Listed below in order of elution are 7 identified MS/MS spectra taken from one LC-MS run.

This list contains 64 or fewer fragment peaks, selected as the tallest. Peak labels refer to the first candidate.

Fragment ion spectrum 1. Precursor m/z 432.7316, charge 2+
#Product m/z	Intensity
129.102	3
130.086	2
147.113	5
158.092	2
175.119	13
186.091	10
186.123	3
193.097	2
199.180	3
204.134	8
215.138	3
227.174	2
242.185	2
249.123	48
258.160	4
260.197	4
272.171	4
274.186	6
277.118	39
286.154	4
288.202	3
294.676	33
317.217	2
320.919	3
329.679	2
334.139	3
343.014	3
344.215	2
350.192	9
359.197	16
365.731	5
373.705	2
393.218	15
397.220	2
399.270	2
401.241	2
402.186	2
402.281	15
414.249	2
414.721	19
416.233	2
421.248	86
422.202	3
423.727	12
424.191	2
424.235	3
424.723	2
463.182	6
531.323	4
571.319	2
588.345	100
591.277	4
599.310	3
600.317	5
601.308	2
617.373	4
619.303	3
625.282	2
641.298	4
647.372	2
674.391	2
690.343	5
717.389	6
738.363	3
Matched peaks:
ion	m/z
y5	588.345
a2	249.123
b2	277.118
y5 2+	294.676
y6 2+	359.197
y3	402.281
y1	175.119
prec-H2O 2+	423.727
y6-H2O 2+	350.192
y2	274.186
b4	463.182
y6	717.389
b6	690.343
y4	531.323
b5	591.277
b3	334.139
y5-NH3	571.319
y1-NH3	158.092
First choice: FEGEKVR
Certainty: very strong

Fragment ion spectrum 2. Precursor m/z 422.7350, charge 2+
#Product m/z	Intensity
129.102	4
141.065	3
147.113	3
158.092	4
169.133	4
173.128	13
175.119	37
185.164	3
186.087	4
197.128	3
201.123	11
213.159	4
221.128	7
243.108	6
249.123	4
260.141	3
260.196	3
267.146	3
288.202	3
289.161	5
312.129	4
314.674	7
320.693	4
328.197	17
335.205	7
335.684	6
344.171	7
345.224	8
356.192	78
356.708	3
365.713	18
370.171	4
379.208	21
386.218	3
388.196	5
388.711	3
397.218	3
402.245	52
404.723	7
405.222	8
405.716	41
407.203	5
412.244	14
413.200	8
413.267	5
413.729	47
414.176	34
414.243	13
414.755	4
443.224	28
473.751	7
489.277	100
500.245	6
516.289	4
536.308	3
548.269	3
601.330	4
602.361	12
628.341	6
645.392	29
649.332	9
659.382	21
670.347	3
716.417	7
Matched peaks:
ion	m/z
y5	489.277
b5	356.192
y4	402.245
prec-H2O 2+	413.729
y1	175.119
b6	443.224
y7	659.382
y8 2+	365.713
y3-NH3	328.197
internal LS-CO	173.128
y6	602.361
internal LS	201.123
y3	345.224
b4	243.108
b7	500.245
a3	158.092
b3	186.087
y2	288.202
y8-H2O 2+	356.708
b9	670.347
First choice: GGAGLSGGLR
Certainty: very strong

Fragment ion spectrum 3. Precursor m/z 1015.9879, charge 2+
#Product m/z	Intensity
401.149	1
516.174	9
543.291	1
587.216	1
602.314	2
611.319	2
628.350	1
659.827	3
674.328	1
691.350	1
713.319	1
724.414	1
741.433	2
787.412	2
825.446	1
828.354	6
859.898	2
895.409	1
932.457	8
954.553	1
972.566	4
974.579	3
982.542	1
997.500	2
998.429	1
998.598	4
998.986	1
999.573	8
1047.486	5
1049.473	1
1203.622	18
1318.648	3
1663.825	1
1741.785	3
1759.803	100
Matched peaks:
ion	m/z
b19	1759.803
y12	1203.622
internal PGMDD	516.174
b9	828.354
y13	1318.648
y13 2+	659.827
b19-H2O	1741.785
y12 2+	602.314
y17 2+	859.898
y18 2+	895.409
internal PGMD	401.149
First choice: GALAPGMDDGIGGAASFRDPR
Certainty: strong

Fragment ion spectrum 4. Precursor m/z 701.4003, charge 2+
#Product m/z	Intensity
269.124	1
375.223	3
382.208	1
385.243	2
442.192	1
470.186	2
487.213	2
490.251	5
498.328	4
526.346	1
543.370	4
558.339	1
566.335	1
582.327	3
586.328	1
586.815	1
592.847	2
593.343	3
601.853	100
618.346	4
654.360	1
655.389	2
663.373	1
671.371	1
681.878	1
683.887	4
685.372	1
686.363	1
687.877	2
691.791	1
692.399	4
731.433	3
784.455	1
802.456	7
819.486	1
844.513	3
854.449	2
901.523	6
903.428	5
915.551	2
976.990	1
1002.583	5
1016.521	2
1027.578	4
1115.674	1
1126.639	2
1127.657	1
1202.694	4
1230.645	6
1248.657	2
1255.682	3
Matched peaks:
ion	m/z
y11 2+	601.853
y9	1002.583
y4	490.251
y5	618.346
prec-H2O 2+	692.399
b10	1027.578
y11	1202.694
y6	731.433
y3	375.223
b12	1255.682
y11-NH3 2+	593.343
y7	844.513
y8	915.551
b11	1126.639
internal LSAL	385.243
y11-H2O 2+	592.847
b8	784.455
y10 2+	558.339
y10	1115.674
b7	671.371
b4-H2O	382.208
b3-H2O	269.124
First choice: AQSLSALLKDVEK
Certainty: very strong

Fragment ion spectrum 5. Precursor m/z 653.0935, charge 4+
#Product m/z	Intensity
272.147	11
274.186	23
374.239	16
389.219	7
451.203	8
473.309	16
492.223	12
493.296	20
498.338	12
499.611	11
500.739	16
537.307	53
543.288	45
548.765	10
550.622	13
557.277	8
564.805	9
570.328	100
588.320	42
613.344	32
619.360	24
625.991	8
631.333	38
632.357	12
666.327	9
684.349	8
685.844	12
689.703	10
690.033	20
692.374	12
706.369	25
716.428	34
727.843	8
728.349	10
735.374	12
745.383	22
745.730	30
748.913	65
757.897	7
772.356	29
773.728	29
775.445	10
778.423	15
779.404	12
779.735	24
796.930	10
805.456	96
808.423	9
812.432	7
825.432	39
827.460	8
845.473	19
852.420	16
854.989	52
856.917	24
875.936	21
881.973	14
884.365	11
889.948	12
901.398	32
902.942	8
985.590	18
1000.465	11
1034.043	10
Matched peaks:
ion	m/z
b15 3+	570.328
b14 2+	805.456
b13 2+	748.913
b14 3+	537.307
b15 2+	854.989
y5	543.288
b16 3+	613.344
y8	901.398
y7	772.356
b21 3+ 13C	779.735
y2	274.186
b18 3+ 13C	690.033
internal FLLV	473.309
y9 2+	500.739
y9-NH3 2+	492.223
b21 3+	779.404
b12 2+	692.374
y5 2+	272.147
b13 3+	499.611
y8-NH3	884.365
y9	1000.465
y10-NH3 2+	548.765
b18 3+	689.703
b18 2+	1034.043
y10 2+	557.277
y8 2+	451.203
b22 3+	812.432
y3	389.219
First choice: ARIEEVGRPVEFLLVEDNPGDVR
Certainty: strong

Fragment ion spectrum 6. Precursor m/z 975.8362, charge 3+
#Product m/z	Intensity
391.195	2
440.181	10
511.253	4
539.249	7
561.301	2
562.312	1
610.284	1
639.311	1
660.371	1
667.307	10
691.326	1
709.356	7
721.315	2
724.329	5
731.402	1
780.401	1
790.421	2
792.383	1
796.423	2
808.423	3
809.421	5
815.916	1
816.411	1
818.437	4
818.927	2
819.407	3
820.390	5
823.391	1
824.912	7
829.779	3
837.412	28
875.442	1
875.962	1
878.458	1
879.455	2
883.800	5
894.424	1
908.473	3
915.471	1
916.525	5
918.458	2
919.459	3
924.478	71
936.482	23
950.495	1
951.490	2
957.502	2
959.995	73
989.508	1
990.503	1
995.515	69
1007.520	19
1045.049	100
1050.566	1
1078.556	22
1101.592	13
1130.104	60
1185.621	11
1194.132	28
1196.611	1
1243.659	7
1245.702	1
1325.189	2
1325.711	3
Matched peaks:
ion	m/z
y20 2+	1045.049
y18 2+	959.995
y17 2+	924.478
y19 2+	995.515
y22 2+	1130.104
b7	837.412
y23 2+	1194.132
b8	936.482
b10	1078.556
b9	1007.520
y21 2+	1101.592
y23-NH3 2+	1185.621
b5	667.307
b3	440.181
b4	539.249
y24 2+	1243.659
y8	916.525
a7	809.421
b7-NH3	820.390
b6	724.329
y25 3+	883.800
a4	511.253
y15 2+	818.437
b8-NH3	919.459
b7-H2O	819.407
y25 2+	1325.189
internal YVQ	391.195
y18-NH3 2+	951.490
y17-H2O 2+	915.471
b9-H2O	989.508
a5	639.311
a10	1050.566
First choice: FEYVQGIVAAPDGTLYVADTGNDLIRK
Certainty: strong

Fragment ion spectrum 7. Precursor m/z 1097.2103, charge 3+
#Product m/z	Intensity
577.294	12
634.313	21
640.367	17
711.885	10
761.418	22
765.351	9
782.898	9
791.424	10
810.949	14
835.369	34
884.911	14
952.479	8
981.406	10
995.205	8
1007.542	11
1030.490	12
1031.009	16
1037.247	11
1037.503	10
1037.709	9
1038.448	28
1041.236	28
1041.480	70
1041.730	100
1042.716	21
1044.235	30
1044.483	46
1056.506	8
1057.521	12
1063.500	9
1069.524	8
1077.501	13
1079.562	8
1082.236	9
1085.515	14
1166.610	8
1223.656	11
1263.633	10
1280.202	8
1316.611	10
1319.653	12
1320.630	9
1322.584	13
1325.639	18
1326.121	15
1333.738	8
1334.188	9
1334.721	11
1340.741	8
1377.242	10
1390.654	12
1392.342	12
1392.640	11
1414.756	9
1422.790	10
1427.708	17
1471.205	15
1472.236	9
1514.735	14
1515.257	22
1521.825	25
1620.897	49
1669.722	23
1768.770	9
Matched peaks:
ion	m/z
b16	1620.897
y15 2+	835.369
y10	1038.448
b15	1521.825
y15	1669.722
y6	634.313
y24 2+	1325.639
b7	640.367
y16 2+	884.911
y5	577.294
y24-H2O 2+	1316.611
y7	765.351
First choice: AGGVILEPIMNVEVVVPEEYLGDTMGDLSSR
Certainty: strong

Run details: The study develops a proteomic stable isotope probing method that identifies and quantifies 15N incorporation into thousands of proteins from microbial community samples. It was validated with acid mine drainage biofilm standards of known 15N enrichment and then used to follow 15N flow from established into regrowing biofilms over time. These runs are repeat injections of one dynamic SIP sample at the first time point. Chemoautotrophic acid mine drainage biofilms grown in laboratory bioreactors with (15NH4)2SO4 as nitrogen source; whole-cell protein extract digested and analysed by LC-MS/MS on an LTQ Orbitrap Velos with Orbitrap MS2. Sample conditions: organism: acid mine drainage microbial community; material: biofilm; time: time point 0; setting: laboratory bioreactor, 40 °C, aerobic. Digestion of the proteins employed trypsin. Instrument: LTQ Orbitrap Velos, CID.